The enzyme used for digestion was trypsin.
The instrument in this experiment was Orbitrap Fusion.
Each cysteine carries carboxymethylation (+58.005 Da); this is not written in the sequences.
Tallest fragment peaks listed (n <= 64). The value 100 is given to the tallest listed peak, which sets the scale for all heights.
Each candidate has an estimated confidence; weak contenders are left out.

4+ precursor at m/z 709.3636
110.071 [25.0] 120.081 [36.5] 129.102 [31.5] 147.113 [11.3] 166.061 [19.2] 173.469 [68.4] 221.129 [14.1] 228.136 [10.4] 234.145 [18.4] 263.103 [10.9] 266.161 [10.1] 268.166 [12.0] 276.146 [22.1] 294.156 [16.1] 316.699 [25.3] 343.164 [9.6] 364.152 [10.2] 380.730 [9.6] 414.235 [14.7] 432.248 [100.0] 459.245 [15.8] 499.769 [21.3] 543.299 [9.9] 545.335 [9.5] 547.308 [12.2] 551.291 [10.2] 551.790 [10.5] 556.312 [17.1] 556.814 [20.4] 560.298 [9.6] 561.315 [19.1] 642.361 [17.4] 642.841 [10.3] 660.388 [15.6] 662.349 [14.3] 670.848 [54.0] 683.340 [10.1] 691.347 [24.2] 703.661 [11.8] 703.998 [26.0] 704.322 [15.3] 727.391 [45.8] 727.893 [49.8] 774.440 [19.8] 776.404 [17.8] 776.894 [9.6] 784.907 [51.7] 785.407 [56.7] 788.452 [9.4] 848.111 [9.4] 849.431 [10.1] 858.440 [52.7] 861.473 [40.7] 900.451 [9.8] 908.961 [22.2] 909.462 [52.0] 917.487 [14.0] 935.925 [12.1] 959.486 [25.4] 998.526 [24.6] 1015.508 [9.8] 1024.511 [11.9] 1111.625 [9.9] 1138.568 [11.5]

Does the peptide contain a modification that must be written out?
Yep: formylation on the N-terminus.

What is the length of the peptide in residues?
Length: 27 residues.

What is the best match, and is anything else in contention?
[+27.9949]-HKPGIVQETTFDLGGDIHSGTALPTSK
Est. probability: 0.85
Other contenders: anything else, 0.15

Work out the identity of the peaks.
- 110.071: immonium H
- 120.081: immonium F
- 129.102: y1-H2O
- 147.113: y1
- 166.061: b1
- 228.136: int VQ
- 234.145: y2
- 263.103: int FD
- 266.161: a2
- 268.166: int PGI
- 276.146: b2-H2O
- 294.156: b2
- 343.164: int DLGG
- 364.152: int TFD
- 414.235: y4-H2O
- 432.248: y4
- 459.245: b8++
- 499.769: y10++
- 543.299: b5-H2O
- 545.335: y5
- 547.308: y11-H2O++
- 551.291: b10-H2O++
- 551.790: b10-NH3++
- 556.312: y11++
- 556.814: y11++ 13C
- 560.298: b10++
- 561.315: b5
- 660.388: b6
- 670.848: y14++
- 691.347: b12++
- 727.391: y15++
- 727.893: y15++ 13C
- 774.440: y8
- 776.404: b14++
- 784.907: y16++
- 785.407: y16++ 13C
- 788.452: b7
- 849.431: y17-H2O++
- 858.440: y17++
- 861.473: y9
- 900.451: b8-NH3
- 908.961: y18++
- 917.487: b8
- 959.486: y19++
- 998.526: y10
- 1015.508: y20-NH3++
- 1111.625: y11

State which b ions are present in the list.
b1, b2, b5, b6, b7, b8, b10, b12 and b14.